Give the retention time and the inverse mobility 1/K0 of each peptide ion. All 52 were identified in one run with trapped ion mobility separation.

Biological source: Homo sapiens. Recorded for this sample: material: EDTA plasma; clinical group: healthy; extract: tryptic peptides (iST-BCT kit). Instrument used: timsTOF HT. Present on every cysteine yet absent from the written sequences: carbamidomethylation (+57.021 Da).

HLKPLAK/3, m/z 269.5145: 6.2 min, 1/K0 0.666
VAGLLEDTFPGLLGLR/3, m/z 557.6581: 52.4 min, 1/K0 0.839
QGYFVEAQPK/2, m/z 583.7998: 29.2 min, 1/K0 0.921
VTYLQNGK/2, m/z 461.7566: 13.7 min, 1/K0 0.801
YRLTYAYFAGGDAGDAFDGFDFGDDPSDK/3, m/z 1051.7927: 51.4 min, 1/K0 1.069
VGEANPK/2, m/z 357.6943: 3.7 min, 1/K0 0.725
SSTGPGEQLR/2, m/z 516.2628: 11.1 min, 1/K0 0.827
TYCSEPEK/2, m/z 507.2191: 6.7 min, 1/K0 0.843
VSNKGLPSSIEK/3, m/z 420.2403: 19.2 min, 1/K0 0.764
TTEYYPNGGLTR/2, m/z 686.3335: 29.4 min, 1/K0 0.972
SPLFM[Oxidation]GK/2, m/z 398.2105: 21.6 min, 1/K0 0.768
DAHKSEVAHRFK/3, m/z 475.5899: 5.7 min, 1/K0 0.809
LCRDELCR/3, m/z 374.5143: 11.4 min, 1/K0 0.715
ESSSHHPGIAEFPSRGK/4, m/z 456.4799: 17.0 min, 1/K0 0.801
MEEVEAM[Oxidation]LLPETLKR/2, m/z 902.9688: 47.6 min, 1/K0 1.173
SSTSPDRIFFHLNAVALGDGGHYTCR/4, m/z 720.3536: 48.8 min, 1/K0 1.006
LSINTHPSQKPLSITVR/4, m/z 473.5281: 39.8 min, 1/K0 0.822
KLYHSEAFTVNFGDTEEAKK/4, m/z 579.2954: 37.8 min, 1/K0 0.889
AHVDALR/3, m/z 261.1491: 8.1 min, 1/K0 0.659
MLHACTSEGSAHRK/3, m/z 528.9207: 5.8 min, 1/K0 0.842
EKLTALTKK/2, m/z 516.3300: 9.7 min, 1/K0 0.840
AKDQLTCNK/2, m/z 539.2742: 5.5 min, 1/K0 0.848
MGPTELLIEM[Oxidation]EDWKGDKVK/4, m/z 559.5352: 47.6 min, 1/K0 0.803
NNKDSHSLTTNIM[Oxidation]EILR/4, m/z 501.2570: 47.8 min, 1/K0 0.785
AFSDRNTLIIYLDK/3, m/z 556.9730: 49.1 min, 1/K0 0.817
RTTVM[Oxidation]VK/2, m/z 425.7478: 6.0 min, 1/K0 0.804
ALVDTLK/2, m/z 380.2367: 29.2 min, 1/K0 0.751
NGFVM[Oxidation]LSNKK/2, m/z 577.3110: 20.4 min, 1/K0 0.949
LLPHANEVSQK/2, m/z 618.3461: 16.3 min, 1/K0 0.953
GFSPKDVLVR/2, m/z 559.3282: 39.1 min, 1/K0 0.924
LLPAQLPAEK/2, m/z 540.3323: 39.1 min, 1/K0 0.914
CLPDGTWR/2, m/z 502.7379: 30.7 min, 1/K0 0.824
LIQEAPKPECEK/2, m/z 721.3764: 15.9 min, 1/K0 1.012
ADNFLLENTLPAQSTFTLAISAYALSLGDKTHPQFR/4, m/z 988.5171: 52.4 min, 1/K0 1.161
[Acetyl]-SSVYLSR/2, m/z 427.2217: 25.7 min, 1/K0 0.780
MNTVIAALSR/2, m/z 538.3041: 46.2 min, 1/K0 0.874
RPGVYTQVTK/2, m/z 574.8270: 12.5 min, 1/K0 0.895
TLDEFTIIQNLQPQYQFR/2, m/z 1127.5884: 51.8 min, 1/K0 1.228
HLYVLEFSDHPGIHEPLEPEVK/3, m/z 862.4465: 48.1 min, 1/K0 1.018
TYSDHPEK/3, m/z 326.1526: 5.3 min, 1/K0 0.685
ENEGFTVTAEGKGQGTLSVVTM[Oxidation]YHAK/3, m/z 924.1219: 45.4 min, 1/K0 1.143
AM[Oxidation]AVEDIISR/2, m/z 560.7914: 35.2 min, 1/K0 0.901
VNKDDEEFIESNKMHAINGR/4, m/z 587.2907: 29.4 min, 1/K0 0.886
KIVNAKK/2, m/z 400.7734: 0.1 min, 1/K0 0.739
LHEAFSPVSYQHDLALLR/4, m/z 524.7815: 48.5 min, 1/K0 0.863
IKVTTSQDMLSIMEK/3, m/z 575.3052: 47.8 min, 1/K0 0.829
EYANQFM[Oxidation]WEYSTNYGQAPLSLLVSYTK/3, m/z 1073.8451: 52.1 min, 1/K0 1.085
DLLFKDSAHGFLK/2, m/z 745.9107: 47.8 min, 1/K0 1.104
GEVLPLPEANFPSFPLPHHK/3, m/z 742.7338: 51.2 min, 1/K0 0.946
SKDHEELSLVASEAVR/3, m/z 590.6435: 36.6 min, 1/K0 0.794
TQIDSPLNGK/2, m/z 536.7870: 25.4 min, 1/K0 0.873
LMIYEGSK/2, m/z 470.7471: 29.1 min, 1/K0 0.819